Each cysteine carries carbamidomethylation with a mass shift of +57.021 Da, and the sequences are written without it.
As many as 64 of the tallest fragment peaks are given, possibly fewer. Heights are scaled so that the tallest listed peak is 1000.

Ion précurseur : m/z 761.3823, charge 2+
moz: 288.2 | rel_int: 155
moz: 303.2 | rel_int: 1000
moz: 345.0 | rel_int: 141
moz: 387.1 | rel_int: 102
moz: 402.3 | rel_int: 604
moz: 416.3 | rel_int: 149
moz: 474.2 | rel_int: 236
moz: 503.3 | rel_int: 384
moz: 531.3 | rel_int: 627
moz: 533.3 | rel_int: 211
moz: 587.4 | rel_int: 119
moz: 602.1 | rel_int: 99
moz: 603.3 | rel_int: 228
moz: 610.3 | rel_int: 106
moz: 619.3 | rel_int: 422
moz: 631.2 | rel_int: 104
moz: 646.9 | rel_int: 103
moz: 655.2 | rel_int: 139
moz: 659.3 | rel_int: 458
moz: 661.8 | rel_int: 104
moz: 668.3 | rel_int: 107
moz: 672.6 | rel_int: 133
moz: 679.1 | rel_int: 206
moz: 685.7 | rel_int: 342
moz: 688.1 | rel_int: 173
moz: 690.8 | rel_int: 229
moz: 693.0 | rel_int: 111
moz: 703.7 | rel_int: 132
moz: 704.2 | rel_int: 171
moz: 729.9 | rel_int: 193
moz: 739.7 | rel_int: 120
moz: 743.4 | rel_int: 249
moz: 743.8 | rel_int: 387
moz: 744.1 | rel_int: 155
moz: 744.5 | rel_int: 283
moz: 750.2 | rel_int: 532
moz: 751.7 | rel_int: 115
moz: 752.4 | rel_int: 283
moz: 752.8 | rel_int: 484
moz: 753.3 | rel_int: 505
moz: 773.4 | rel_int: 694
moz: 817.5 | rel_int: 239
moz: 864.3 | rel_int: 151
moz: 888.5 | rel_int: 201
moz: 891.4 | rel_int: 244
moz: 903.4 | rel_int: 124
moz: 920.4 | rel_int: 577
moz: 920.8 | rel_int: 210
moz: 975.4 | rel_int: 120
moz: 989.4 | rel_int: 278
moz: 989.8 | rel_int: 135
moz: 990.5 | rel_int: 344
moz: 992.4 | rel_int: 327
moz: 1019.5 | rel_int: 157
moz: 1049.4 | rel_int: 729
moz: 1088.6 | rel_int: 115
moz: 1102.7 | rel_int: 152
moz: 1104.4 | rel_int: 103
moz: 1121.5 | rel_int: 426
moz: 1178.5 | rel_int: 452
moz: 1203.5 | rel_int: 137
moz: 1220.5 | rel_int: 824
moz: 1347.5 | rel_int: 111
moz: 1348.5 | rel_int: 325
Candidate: FNGDVTASQVSQLR
P(correct): 0.99
Calculated monoisotopic mass: 1520.7583 Da
Error: -5.4 ppm
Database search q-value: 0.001
From protein: Peptidase S49 domain-containing protein (AB1Y20_006471, A0AB34IYK5)
Residues: 362-375
Precursor neutral mass: 1520.750 Da
Peaks accounted for:
| m/z | ion |
|---|---|
| 288.2 | y2 |
| 416.3 | y3 |
| 503.3 | y4 |
| 533.3 | b5 |
| 602.1 | y5 or y11^2 |
| 688.1 | y13^2 or b7-NH3 |
| 752.4 | precursor-H2O^2 |
| 753.3 | precursor-NH3^2 |
| 817.5 | y7 |
| 888.5 | y8 |
| 903.4 | b9-NH3 |
| 920.4 | b9 |
| 989.4 | y9 |
| 1019.5 | b10 |
| 1088.6 | y10 |
| 1203.5 | y11 |
| 1347.5 | b13 |

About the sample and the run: The sample was prepared from Prymnesium parvum. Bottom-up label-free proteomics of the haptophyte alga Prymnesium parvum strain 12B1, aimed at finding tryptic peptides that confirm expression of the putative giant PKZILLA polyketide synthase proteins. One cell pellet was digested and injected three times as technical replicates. Recorded for this sample: strain: 12B1; material: lyophilized cell pellet; extract: tryptic peptides (urea/SDS lysate). Enzymatic digestion was performed using trypsin. Peptides were fragmented with CID and the spectra were recorded on Orbitrap Fusion. Fragment tolerance: 0.5 m/z.